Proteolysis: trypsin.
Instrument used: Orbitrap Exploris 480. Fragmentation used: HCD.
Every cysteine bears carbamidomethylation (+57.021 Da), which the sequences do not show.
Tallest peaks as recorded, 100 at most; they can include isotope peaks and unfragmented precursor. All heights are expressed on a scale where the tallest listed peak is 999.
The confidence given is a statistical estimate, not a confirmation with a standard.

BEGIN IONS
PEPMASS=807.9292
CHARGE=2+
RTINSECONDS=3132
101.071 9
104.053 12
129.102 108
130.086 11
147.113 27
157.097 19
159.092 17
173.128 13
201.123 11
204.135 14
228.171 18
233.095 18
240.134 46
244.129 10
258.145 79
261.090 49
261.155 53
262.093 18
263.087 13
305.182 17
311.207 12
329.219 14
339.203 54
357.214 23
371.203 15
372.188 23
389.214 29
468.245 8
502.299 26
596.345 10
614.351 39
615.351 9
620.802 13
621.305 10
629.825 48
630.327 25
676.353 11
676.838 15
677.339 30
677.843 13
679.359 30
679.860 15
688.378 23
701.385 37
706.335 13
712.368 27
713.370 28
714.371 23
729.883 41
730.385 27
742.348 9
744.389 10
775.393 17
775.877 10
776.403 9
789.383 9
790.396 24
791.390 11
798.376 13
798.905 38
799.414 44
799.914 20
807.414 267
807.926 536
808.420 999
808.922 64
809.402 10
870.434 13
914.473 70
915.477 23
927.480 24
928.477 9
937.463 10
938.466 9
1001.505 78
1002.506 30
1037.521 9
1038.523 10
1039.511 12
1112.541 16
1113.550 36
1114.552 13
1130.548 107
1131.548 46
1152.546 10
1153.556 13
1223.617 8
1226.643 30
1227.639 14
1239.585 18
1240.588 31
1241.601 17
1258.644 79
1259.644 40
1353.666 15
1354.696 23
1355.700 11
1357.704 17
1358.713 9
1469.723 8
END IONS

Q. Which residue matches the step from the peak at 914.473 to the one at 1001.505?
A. Gap of 87.032 observed, consistent with residue mass 87.032 for serine (S).

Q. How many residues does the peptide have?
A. Residue count: 14.

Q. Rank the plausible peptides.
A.
  GVTVKESPEWLQNK - 99%

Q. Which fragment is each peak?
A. prec++ 807.926 | a2 129.102 | y9 1130.548 | b3 258.145 | y10 1258.644 | y8 1001.505 | y7 914.473 | b4-H2O 339.203 | y2 261.155 | y10++ 629.825 | y9 isotope 1131.548 | b3-H2O 240.134 | prec-NH3++ 799.414 | y12++ 729.883 | y10 isotope 1259.644 | b6 614.351 | b7 701.385 | b10 1113.550 | y8 isotope 1002.506 | b11 1226.643 | y11++ 679.359 | y3 389.214 | y1 147.113 | y12++ isotope 730.385 | y4 502.299 | y10++ isotope 630.327 | b9 927.480 | y3-NH3 372.188 | b4 357.214 | y5 688.378 | b12 1354.696 | y7 isotope 915.477 | prec-NH3++ isotope 799.914 | b2 157.097 | internal-VK 228.171 | y11 1357.704 | imm W 159.092 | y9-H2O 1112.541 | y11++ isotope 679.860 | y3-H2O 371.203 | b11 isotope 1227.639 | a4 329.219 | b10 isotope 1114.552 | internal-VT-CO 173.128 | b12 isotope 1355.700 | internal-VT 201.123 | y1-NH3 130.086 | y2-NH3 244.129 | b6-H2O 596.345 | b9 isotope 928.477 | b6 isotope 615.351 | imm Q 101.071 | y11 isotope 1358.713

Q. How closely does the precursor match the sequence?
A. The computed m/z is 807.9279; the error is therefore +1.6 ppm.

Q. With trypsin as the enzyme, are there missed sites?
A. 1 found, after K5.

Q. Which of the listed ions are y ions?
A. y1, y2, y3, y4, y5, y7, y8, y9, y10, y11 and y12.

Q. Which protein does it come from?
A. Phenylalanine--tRNA ligase beta subunit (pheT, Q8AA39, Bacteroides thetaiotaomicron), residues 236 to 249 (shared; other genes: 2).